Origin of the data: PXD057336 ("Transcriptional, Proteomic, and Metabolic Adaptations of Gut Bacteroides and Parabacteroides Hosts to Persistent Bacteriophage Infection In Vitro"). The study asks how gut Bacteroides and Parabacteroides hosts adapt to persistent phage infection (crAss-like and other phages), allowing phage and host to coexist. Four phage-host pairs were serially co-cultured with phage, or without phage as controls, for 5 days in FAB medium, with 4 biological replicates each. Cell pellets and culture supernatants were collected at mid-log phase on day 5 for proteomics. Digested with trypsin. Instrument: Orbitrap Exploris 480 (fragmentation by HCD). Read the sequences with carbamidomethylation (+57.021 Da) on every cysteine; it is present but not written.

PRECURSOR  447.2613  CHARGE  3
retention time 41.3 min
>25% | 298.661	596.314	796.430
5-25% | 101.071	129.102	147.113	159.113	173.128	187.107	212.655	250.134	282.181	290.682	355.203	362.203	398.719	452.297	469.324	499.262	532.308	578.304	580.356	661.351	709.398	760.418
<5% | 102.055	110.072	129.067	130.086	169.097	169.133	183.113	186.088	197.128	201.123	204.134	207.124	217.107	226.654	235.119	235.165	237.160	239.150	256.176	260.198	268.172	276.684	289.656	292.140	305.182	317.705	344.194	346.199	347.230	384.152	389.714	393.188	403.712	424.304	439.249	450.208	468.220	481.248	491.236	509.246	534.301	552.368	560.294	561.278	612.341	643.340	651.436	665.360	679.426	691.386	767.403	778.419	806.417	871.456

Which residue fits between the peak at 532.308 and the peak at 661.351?
The peaks are 129.043 apart, matching glutamate (E) with residue mass 129.043.

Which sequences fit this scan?
  VRPVQVEGQSLK, very high, 99%

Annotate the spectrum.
{"b5": 580.356, "y6": 661.351, "b4": 452.297, "y10^3": 362.203, "y5": 532.308, "y7": 760.418, "imm. Q": 101.071, "b5^2": 290.682, "y1": 147.113, "y1-H2O": 129.102, "b6": 679.426, "imm. E": 102.055, "b2": 256.176, "y6-H2O": 643.340, "b2-NH3": 239.150, "y3": 347.230, "a4": 424.304, "y1-NH3": 130.086, "y2": 260.198, "y8-NH3": 871.456, "b4^2": 226.654, "y11-NH3^2": 612.341}